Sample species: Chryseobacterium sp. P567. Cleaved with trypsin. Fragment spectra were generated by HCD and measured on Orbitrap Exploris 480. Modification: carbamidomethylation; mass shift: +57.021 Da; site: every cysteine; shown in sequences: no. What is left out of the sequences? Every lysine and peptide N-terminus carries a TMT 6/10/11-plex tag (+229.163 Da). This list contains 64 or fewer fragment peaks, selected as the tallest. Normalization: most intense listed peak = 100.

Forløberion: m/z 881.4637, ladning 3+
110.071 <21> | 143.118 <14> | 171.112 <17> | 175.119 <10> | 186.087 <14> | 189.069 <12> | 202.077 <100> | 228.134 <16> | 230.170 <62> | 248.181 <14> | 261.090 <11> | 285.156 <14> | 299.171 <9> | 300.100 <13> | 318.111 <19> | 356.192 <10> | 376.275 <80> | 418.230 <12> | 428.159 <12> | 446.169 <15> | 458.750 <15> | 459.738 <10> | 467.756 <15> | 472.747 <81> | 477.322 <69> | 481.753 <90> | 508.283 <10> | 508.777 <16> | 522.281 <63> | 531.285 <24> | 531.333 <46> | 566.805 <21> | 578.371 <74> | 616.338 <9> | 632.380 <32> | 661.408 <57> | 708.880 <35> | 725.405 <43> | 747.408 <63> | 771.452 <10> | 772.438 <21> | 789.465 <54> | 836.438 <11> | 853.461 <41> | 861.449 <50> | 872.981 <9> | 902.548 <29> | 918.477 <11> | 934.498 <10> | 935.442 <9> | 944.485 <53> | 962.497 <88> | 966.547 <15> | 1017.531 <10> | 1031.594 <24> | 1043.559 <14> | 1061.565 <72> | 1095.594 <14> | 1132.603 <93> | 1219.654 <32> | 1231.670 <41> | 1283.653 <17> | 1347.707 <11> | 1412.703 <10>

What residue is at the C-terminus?
Lysine, symbol K.

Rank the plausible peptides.
STITDNTVAVQGMEIQM[+15.9949]TTK
Certainty: high
Lower-ranked matches: none close

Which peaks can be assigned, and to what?
143.118: int(VA-CO); 171.112: int(VA); 186.087: int(QG); 189.069: int(GM); 228.134: int(VQ); 230.170: cleaved tag; 261.090: int(ME); 285.156: int(VQG); 299.171: int(AVQ); 300.100: int(GME-H2O); 318.111: int(GME); 356.192: int(AVQG); 376.275: y1; 418.230: y5-H2O^2; 446.169: int(QGME); 477.322: y2; 531.333: b3; 578.371: y3; 632.380: b4; 661.408: y4-CH4SO; 725.405: y4; 747.408: b5; 789.465: y5-CH4SO; 836.438: y5-NH3; 853.461: y5; 861.449: b6; 902.548: y6-CH4SO; 934.498: a7; 944.485: b7-H2O; 962.497: b7; 966.547: y6; 1031.594: y7-CH4SO; 1043.559: b8-H2O; 1061.565: b8; 1095.594: y7; 1132.603: b9; 1219.654: y9-CH4SO; 1231.670: b10; 1283.653: y9; 1347.707: y10-CH4SO

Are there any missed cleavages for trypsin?
It has none.

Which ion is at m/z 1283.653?
m/z 1283.653 is assigned as y9, that is, the last 9 residues (GMEIQMTTK), charge 1+.

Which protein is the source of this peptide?
DUF4292 domain-containing protein (EU348_05575, A0A411DJZ7, Chryseobacterium indologenes), residues 61 to 80.